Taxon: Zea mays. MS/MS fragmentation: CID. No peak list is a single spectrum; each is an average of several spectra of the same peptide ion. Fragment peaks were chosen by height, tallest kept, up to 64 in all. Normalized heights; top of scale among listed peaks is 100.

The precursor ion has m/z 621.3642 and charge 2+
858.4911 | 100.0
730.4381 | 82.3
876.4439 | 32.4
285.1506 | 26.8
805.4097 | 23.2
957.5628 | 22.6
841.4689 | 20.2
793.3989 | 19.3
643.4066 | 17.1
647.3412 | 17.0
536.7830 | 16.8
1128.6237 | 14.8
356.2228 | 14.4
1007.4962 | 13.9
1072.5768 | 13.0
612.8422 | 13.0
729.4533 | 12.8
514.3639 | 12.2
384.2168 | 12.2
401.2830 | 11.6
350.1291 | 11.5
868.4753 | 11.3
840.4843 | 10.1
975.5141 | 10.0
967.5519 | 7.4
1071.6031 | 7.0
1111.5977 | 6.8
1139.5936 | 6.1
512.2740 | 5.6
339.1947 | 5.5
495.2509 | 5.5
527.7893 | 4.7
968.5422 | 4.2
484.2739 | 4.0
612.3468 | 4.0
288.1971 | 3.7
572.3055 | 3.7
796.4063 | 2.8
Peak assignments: 288.20 -> y2 +LR, 401.28 -> y3 +L, 514.36 -> y4 +L, 643.41 -> y5 +E, 730.44 -> y6 +S, 858.49 -> y7 +Q, 957.56 -> y8 +V, 1071.60 -> y9 +N, 1128.62 -> y10 +G, 285.15 -> b3 +LGN, 384.22 -> b4 +V, 512.27 -> b5 +Q, 840.48 -> y7-H2O, 841.47 -> y7-NH3, 527.79 -> y9-NH3^2, 1111.60 -> y10-NH3, 495.25 -> b5-NH3, 356.22 -> a4, 612.35 -> parent-H2O^2, 612.84 -> parent-NH3^2
Top hit: LGNVQSELLLR
Chance of being right: 99%
Runners-up: none close
PTMs: none | Intensity explained: 65% | Bond coverage: 9 of 10 | Order not shown by the fragments: L10-R11